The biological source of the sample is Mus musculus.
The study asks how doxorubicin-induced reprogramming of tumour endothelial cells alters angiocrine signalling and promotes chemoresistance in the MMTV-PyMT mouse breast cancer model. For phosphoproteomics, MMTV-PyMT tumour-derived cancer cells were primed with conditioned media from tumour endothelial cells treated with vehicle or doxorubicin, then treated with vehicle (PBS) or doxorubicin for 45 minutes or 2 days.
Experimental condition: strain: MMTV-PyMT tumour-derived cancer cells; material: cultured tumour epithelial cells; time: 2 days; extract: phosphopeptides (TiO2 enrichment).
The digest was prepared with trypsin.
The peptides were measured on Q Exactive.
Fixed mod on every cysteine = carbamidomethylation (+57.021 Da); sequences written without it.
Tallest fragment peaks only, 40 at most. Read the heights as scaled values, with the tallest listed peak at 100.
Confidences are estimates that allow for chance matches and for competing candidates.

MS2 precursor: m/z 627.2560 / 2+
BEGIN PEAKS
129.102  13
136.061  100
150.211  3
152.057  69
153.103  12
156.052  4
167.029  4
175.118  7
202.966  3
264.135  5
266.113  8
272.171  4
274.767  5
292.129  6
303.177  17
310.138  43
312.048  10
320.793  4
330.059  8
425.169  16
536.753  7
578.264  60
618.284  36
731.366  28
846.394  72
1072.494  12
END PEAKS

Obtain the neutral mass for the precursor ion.
The value is 1252.497 Da, the product of (m/z − 1.00728) and 2.

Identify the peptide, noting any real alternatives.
{"T(ph)PEDIGEEQR": "99%"}

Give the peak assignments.
y1 at 175.118, y2 at 303.177, b3-H3PO4 at 310.138, b4-H3PO4 at 425.169, y9++ at 536.753, precursor-H3PO4++ at 578.264, y5 at 618.284, y6 at 731.366, y7 at 846.394, y9 at 1072.494

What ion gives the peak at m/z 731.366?
The peak at m/z 731.366 comes from y6, that is, the last 6 residues (IGEEQR), charge 1+.

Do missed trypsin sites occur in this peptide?
None were missed.

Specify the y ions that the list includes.
y1, y2, y5, y6, y7 and y9.